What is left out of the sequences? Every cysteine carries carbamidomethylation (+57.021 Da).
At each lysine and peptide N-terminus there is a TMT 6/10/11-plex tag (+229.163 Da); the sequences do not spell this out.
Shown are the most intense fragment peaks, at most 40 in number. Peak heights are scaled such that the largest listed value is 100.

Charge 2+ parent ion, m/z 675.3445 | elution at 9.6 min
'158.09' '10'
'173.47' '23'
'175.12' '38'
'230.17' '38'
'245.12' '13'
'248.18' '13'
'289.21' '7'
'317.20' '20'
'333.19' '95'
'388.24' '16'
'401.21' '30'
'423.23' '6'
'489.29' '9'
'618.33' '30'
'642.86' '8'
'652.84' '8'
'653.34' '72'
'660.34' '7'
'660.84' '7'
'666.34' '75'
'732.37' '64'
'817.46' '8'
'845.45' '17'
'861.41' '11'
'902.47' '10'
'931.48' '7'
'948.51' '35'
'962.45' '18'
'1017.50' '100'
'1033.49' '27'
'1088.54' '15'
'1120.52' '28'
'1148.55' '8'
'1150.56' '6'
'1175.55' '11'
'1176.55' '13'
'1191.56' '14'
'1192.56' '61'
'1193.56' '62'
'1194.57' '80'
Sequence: SATEGGLGDASR
Reliability: almost certain
Other possibilities: none
Modified residues: only the fixed ones
Chemical formula: C51[13C]4H93N16[15N]O22
Theoretical neutral mass: 1348.6786 Da
Precursor mass error: -3.0 ppm
Intensity explained: 55%
Cleavages seen: 10 of 11
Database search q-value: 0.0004
Stretches of unproven order: none
What each peak is:
mz,ion
175.12,y_1
333.19,y_3
861.41,y_9
962.45,y_10
1033.49,y_11
317.20,b_1
388.24,b_2
489.29,b_3
618.33,b_4
732.37,b_6
845.45,b_7
902.47,b_8
1017.50,b_9
1088.54,b_10
158.09,y_1-NH3
245.12,y_2-NH3
289.21,a_1
817.46,a_7
666.34,parent-H2O²⁺
230.17,tag ion

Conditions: This one is from Thermochaetoides thermophila. The sample: strain: CGMCC 3.17990; material: mycelium; medium: CCM medium; time: 3 days growth; temperature: 30, 50 and 55 °C mixed in one TMT set; fraction: 2. Cleaved with trypsin. For these measurements the instrument was Q Exactive Plus and fragmentation was done by HCD.